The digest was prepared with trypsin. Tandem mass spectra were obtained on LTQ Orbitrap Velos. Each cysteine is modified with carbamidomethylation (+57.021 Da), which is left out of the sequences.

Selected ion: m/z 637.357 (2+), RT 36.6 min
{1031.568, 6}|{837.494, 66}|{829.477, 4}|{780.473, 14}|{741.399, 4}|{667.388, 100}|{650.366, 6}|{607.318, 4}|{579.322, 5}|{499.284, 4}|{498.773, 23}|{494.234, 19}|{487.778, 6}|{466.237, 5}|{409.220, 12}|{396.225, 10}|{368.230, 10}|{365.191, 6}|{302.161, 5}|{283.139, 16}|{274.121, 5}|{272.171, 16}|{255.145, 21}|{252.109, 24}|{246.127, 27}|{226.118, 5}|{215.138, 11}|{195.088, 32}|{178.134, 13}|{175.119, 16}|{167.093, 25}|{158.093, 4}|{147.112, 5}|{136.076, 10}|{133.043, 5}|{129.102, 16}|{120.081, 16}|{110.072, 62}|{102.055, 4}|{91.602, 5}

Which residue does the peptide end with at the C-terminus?
Arginine, R.

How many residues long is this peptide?
Number of residues: 12.

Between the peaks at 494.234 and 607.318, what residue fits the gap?
The residue mass of leucine or isoleucine (L/I) is 113.084, which matches the gap of 113.084.

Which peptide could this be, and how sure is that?
LEGHGLPANLPR
Confidence: very high
Close rivals: none found

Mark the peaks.
- 175.119: y1
- 272.171: y2
- 667.388: y6
- 780.473: y7
- 837.494: y8
- 487.778: y9(2+)
- 1031.568: y10
- 494.234: b5
- 607.318: b6
- 158.093: y1-NH3
- 255.145: y2-NH3
- 368.230: y3-NH3
- 650.366: y6-NH3
- 215.138: a2
- 466.237: a5
- 579.322: a6
- 167.093: GH-CO internal
- 195.088: GH internal
- 252.109: GHG internal
- 283.139: PAN internal
- 365.191: GHGL internal
- 396.225: LPAN internal
- 102.055: immonium E
- 110.072: immonium H

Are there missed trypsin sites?
There are none.

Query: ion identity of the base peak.
The ion y6 accounts for m/z 667.388: the last 6 residues (PANLPR), charge 1+.